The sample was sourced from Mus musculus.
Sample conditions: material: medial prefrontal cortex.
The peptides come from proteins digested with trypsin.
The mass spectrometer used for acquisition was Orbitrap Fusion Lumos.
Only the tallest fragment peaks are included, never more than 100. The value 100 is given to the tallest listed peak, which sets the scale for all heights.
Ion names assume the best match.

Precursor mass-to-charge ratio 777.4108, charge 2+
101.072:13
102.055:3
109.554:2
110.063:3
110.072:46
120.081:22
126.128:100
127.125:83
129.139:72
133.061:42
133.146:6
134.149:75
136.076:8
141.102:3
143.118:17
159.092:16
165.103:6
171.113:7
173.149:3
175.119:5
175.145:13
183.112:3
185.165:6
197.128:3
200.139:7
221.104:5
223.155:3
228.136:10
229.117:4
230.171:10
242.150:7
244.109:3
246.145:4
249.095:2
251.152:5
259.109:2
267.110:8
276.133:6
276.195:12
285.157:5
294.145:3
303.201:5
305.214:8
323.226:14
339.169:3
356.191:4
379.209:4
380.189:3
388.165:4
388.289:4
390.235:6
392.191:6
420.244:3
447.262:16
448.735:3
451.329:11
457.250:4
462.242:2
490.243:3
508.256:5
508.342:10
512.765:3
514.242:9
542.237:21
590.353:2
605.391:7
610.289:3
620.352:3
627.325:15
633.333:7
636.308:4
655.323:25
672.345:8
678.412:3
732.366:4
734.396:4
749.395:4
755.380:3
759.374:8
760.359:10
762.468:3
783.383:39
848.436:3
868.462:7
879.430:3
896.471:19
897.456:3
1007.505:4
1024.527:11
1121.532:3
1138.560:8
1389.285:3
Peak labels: 133.061 (y1), 246.145 (y2), 276.133 (b2), 542.237 (b4), 655.323 (b5), 783.383 (b6), 392.191 (b6(2+)), 896.471 (b7), 448.735 (b7(2+)), 1024.527 (b8), 512.765 (b8(2+)), 1138.560 (b9), 228.136 (y2-H2O), 229.117 (y2-NH3), 285.157 (y3-H2O), 259.109 (b2-NH3), 879.430 (b7-NH3), 1007.505 (b8-NH3), 1121.532 (b9-NH3), 514.242 (a4), 627.325 (a5), 755.380 (a6), 356.191 (internal-LQN), 379.209 (internal-HLQ), 508.256 (internal-QEHL), 101.072 (imm Q), 102.055 (imm E), 110.072 (imm H), 120.081 (imm F)
Best hit: FQEHLQLQNLGIN, 0.99
Formula: C69H108N20O21 | Calculated mass: 1552.7998 Da | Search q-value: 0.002 | Precursor neutral mass: 1552.807 Da | Cleavage: one end was not made by the enzyme